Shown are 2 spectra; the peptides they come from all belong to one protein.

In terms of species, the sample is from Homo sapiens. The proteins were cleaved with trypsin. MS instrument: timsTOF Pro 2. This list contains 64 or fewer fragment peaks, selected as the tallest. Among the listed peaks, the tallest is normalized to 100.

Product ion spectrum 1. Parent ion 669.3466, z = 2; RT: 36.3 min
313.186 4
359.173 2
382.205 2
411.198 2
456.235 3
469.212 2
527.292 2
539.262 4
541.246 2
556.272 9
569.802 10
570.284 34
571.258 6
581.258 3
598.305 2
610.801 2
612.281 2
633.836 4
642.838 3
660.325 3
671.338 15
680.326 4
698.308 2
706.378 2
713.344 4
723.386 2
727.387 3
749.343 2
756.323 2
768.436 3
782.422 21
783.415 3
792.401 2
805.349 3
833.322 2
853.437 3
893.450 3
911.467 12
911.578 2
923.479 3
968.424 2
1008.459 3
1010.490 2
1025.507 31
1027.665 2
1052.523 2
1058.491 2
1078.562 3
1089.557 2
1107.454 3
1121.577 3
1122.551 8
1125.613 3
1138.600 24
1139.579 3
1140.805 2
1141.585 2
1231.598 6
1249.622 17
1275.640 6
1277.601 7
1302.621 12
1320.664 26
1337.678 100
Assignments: y4 at 456.235, y5 +N at 570.284, y7 +LV at 782.422, y8 +E at 911.467, y9 +N at 1025.507, y10 +L at 1138.600, y10 2+ at 569.802, y11 2+ +Q at 633.836, b3 +AQL at 313.186, b5 +NE at 556.272, b7 +LV at 768.436, y8-H2O at 893.450, y10-NH3 at 1121.577, y11-NH3 at 1249.622
Assignment: AQLNELVNSHGR
Certainty: 99%

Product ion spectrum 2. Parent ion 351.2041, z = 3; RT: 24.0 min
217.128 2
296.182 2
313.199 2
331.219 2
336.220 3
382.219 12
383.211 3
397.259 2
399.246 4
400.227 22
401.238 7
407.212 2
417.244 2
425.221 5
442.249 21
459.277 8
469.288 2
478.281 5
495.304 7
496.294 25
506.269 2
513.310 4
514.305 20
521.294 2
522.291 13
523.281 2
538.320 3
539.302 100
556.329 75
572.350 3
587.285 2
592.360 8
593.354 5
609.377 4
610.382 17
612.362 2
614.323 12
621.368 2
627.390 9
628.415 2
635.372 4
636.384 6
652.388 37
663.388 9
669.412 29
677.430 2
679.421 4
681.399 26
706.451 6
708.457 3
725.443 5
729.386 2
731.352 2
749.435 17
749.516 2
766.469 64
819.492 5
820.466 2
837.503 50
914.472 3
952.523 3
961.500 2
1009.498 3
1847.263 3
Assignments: y2 +RR at 331.219, y3 +Q at 459.277, y4 +P at 556.329, y5 +L at 669.412, y6 +P at 766.469, y7 +A at 837.503, y3-NH3 at 442.249, y4-H2O at 538.320, y4-NH3 at 539.302, y5-NH3 at 652.388, y6-NH3 at 749.435, internal PQR at 382.219, internal LPQR at 495.304
Assignment: DVAPLPQRR
Certainty: 99%

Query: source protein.
Envoplakin (EVPL, Q92817).